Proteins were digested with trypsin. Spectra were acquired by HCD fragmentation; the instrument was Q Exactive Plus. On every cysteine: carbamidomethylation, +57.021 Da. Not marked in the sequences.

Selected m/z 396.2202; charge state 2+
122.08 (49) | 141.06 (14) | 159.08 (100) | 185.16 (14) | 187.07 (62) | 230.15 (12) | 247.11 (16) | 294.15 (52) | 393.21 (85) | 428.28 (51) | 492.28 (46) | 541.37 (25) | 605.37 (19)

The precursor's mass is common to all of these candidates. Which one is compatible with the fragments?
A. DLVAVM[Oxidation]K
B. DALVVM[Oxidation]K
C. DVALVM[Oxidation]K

B, which is DALVVM[Oxidation]K. Matched fragment ions of the b and y series: 2 for A, 5 for B and 2 for C.

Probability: 99%
Peak annotations:
159.08 → a2
187.07 → b2
230.15 → y2-CH4SO
247.11 → VM[Oxidation] internal
294.15 → y2
393.21 → y3
428.28 → y4-CH4SO
492.28 → y4
541.37 → y5-CH4SO
605.37 → y5